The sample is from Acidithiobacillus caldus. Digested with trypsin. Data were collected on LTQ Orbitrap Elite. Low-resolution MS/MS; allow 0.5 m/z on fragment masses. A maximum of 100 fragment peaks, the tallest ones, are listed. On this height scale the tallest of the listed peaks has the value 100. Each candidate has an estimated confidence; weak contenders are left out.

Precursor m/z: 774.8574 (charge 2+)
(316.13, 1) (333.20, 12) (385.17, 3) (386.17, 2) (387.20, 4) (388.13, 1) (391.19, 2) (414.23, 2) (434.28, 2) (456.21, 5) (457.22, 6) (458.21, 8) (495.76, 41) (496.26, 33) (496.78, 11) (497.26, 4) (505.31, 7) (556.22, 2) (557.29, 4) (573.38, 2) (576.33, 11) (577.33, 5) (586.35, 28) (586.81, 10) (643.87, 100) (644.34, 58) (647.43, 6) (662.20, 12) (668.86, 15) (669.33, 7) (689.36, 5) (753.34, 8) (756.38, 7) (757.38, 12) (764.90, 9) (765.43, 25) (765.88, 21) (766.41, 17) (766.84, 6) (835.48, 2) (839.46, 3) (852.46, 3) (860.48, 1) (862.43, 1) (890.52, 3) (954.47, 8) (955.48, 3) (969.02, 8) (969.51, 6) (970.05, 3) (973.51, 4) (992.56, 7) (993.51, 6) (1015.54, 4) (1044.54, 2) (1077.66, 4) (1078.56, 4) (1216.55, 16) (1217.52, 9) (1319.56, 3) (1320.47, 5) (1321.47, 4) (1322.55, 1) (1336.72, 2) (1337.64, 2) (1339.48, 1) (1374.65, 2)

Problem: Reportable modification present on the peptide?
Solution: Nope.

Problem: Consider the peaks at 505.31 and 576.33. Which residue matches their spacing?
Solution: A residue mass of 71.04, that of alanine (A), matches the observed gap of 71.02.

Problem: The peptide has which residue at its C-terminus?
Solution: That is arginine (R).

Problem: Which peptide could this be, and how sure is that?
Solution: FDDRYYIAGDSAR - 99%

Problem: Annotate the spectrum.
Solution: {"643.87": "y(11)^2", "586.35": "y(10)^2", "765.88": "precursor-H2O^2", "1216.55": "b(10)", "333.20": "y(3)", "576.33": "y(6)", "1217.52": "b(10) iso1", "669.33": "a(5)", "505.31": "y(5)", "689.36": "y(7)", "577.33": "y(6) iso1", "1015.54": "y(9)", "973.51": "b(7)", "852.46": "y(8)", "835.48": "y(8)-NH3", "1044.54": "b(8)", "1374.65": "b(12)", "860.48": "b(6)"}

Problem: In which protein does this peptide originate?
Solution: Acetyl-coenzyme A synthetase (acsA, A0A1E7YT94), residues 500 to 512.